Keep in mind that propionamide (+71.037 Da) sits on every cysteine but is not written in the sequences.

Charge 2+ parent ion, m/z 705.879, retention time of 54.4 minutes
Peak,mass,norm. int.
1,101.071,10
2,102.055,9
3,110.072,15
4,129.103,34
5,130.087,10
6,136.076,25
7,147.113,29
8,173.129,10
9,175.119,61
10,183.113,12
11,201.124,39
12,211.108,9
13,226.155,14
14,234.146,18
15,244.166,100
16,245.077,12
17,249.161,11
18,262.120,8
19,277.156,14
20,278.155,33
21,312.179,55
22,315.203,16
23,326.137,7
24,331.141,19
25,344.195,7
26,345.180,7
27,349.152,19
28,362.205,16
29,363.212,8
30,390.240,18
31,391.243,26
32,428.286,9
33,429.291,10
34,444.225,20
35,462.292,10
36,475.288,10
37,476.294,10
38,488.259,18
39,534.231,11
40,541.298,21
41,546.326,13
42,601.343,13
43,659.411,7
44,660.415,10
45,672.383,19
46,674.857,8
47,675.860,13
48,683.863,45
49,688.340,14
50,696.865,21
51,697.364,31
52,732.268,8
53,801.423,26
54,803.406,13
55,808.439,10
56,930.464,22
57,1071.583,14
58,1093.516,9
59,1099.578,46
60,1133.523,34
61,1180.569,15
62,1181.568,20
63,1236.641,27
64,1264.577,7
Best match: unassigned
Observed mass: 1409.743 Da

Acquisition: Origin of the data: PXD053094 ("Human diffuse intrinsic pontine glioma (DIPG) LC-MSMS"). Species sampled: Homo sapiens. The sample: material: anti-Flag immunoprecipitate from whole-cell lysate; extract: Flag affinity pull-down, SDS-PAGE gel bands. The protein sample was treated with trypsin for digestion. The instrument was Q Exactive HF, and the fragmentation method was HCD.